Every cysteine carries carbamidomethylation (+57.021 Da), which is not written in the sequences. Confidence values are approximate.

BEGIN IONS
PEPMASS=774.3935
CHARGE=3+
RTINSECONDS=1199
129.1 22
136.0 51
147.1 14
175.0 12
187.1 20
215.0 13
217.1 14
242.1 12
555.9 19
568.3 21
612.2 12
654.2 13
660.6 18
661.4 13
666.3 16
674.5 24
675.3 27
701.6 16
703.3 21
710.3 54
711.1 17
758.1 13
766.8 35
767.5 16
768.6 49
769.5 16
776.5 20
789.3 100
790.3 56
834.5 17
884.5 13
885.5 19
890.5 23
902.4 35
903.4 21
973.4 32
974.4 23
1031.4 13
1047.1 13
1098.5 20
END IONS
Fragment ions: 175.0 y1, 187.1 a2, 215.0 b2, 555.9 y10^2, 612.2 y11^2, 654.2 b6, 675.3 y6-17 or b13^2, 703.3 y20^3, 710.3 b14^2, 766.8 b15^2, 768.6 prec-18^3, 789.3 y7, 790.3 y7 iso1, 834.5 y16^2, 902.4 y8, 903.4 y8 iso1, 973.4 y9, 974.4 y9 iso1, 1098.5 b11
Putative IDs: {"TLSNHTGNTGDLHALPSSVPFR": "90%"}
PTMs: none; Monoisotopic mass: 2320.1560 Da; Error: +1.1 ppm; Bond coverage: 8 of 21; Protein match: Polycomb protein PHO (pho, Q8ST83); Organism: Drosophila melanogaster; Neutral mass: 2320.159 Da; Residues the ladder does not order: T1-L2, S3-T6, G7-D11, P16-F21

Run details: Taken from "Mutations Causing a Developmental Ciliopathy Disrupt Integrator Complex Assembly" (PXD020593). Species listed for the study: Drosophila melanogaster and Homo sapiens. Proteins were digested with trypsin. Source instrument: Orbitrap Fusion. Fragment m/z values are accurate only to about 0.5.